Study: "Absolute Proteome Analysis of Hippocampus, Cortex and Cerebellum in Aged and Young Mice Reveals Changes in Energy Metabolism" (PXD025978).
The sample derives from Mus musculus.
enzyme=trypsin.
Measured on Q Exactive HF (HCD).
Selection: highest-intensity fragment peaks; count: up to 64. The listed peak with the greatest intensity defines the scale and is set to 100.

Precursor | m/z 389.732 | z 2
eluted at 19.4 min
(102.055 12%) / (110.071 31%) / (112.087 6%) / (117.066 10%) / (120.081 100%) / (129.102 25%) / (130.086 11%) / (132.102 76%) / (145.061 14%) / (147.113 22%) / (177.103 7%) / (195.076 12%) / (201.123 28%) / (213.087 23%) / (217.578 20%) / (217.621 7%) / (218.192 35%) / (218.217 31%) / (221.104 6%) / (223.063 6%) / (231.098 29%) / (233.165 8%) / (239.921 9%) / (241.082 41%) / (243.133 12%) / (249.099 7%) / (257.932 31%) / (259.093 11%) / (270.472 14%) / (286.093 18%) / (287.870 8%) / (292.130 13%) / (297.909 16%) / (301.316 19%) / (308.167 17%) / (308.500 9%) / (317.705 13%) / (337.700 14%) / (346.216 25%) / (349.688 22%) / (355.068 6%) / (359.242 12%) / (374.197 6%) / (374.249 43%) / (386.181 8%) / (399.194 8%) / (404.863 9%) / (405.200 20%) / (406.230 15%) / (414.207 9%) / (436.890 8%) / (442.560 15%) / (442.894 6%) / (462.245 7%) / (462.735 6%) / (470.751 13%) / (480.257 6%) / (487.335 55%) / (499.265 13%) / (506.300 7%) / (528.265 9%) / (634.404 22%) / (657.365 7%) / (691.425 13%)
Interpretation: SGFLARK
Confidence in the match: confident, 99%
Competing matches: n/a
Modified residues: none
Matched intensity: 35%
Bond coverage: 5 of 6
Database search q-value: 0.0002
From protein: PH and SEC7 domain-containing protein 3 (Psd3, Q2PFD7)
Residues: 778-784
Taxon: Mus musculus
Stretches of unproven order: A5-R6
Matched peaks:
- 147.11: y1 +K
- 374.25: y3 +AR
- 487.34: y4 +L
- 634.40: y5 +F
- 317.71: y5++
- 691.43: y6 +G
- 346.22: y6++
- 145.06: b2 +SG
- 292.13: b3 +F
- 129.10: y1-H2O
- 130.09: y1-NH3
- 337.70: y6-NH3++
- 308.17: b6-NH3++
- 117.07: a2
- 112.09: Imm-R-NH3
- 120.08: Imm-F